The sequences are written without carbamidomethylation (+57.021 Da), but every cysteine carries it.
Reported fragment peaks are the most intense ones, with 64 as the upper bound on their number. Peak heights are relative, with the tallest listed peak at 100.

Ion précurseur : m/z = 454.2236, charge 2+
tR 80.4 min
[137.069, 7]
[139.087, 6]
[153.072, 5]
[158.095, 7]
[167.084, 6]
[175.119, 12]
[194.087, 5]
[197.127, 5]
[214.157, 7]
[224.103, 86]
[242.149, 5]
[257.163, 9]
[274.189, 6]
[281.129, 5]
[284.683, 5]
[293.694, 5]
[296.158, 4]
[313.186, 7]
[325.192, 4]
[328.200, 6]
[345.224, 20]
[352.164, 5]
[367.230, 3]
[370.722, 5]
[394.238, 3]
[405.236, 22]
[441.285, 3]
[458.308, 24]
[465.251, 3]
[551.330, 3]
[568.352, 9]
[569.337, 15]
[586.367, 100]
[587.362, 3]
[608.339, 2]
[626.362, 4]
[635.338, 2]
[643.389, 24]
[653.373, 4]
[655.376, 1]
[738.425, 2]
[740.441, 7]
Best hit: S[Phospho]PGQLAVR
Conf.: confident
Mass error: +0.2 ppm; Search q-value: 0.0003; Observed mass: 906.433 Da; Order taken from the database: none
What each peak is: 586.367 [y5] | 224.103 [b3-H3PO4] | 643.389 [y6] | 458.308 [y4] | 405.236 [precursor-H3PO4(2+)] | 345.224 [y3] | 569.337 [y5-NH3] | 175.119 [y1] | 257.163 [y2-NH3] | 214.157 [internal QL-CO] | 313.186 [internal QLA] | 740.441 [y7] | 274.189 [y2] | 328.200 [y3-NH3] | 167.084 [b2-H3PO4] | 242.149 [internal QL] | 352.164 [b4-H3PO4] | 370.722 [y7(2+)] | 626.362 [y6-NH3] | 441.285 [y4-NH3]

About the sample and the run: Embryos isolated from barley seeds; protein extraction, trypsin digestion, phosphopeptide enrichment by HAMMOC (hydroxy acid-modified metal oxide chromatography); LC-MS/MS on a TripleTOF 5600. The sample: organism: Hordeum vulgare; material: seed embryo; extract: phosphopeptide enrichment (HAMMOC). The enzyme used for digestion was trypsin. Mass spectrometer: TripleTOF 5600.